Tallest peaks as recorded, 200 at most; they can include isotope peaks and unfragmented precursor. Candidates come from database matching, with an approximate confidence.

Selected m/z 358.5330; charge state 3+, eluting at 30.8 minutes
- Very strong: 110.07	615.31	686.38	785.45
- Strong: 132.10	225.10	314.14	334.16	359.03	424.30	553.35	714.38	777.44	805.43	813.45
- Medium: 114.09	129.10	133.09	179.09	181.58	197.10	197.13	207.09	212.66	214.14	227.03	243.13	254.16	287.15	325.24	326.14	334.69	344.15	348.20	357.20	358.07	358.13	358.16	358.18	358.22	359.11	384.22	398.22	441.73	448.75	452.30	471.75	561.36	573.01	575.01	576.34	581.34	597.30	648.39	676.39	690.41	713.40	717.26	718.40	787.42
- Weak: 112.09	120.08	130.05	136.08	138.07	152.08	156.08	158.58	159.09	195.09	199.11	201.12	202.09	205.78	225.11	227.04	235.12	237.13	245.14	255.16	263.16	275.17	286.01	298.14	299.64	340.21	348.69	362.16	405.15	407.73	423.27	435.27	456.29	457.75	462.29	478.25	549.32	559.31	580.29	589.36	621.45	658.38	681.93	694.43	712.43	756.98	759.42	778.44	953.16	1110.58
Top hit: HSHPRVVEL
ID confidence: 99%
Chemical formula: C47H76N16O13
Intensity explained: 56%
Backbone bonds with an ion: 6 of 8
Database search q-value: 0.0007
Observed mass: 1072.577 Da
Residues the ladder does not order: H1-S2, P4-R5
Peak identities:
132.10 → y1
712.43 → y6
225.10 → b2
362.16 → b3
181.58 → b3++
615.31 → b5
714.38 → b6
813.45 → b7
471.75 → b8++
114.09 → y1-H2O
243.13 → y2-H2O
694.43 → y6-H2O
207.09 → b2-H2O
344.15 → b3-H2O
597.30 → b5-H2O
299.64 → b5-NH3++
348.69 → b6-H2O++
398.22 → b7-H2O++
197.10 → a2
334.16 → a3
686.38 → a6
785.45 → a7
235.12 → internal HP
254.16 → internal PR
452.30 → internal PRVV
478.25 → internal SHPR
581.34 → internal PRVVE
110.07 → imm(H)
112.09 → imm(R-NH3)
255.16 → internal PR isotope

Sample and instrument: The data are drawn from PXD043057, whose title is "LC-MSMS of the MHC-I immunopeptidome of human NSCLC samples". The sample was taken from Homo sapiens. Recorded for this sample: material: lung tumor tissue; clinical group: non-small cell lung carcinoma; extract: MHC class I immunoprecipitation (W6/32), eluted peptides. Digestion protocol: none (no protease). The mass spectrometer was orbitrap.